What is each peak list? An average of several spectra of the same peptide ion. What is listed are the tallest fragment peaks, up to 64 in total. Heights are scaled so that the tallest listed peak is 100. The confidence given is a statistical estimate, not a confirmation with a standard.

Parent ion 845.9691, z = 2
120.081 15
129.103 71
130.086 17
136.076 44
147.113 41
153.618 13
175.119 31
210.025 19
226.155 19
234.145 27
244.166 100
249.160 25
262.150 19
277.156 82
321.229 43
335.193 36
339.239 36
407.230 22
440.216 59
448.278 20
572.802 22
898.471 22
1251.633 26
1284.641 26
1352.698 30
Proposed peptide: KPLPSPAHC(cam)VGVITSK (good)
Modified residues: carbamidomethylation on C9; Molecular formula: C75H127N21O21S; Intensity explained: 42%; Protein match: Exodeoxyribonuclease 7 large subunit (xseA, P04994); Position in protein: 133-148; Taxon: Escherichia coli; Stretches of unproven order: K1-P2, P4-G11
Labelled peaks:
y1-H2O: 129.103
y1-NH3: 130.086
y1: 147.113
b2: 226.155
y2: 234.145
b3-H2O: 321.229
y3: 335.193
b3: 339.239
y4: 448.278
b11++: 572.802
y13: 1352.698

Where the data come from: Taxon: Escherichia coli. The fragmentation method was HCD.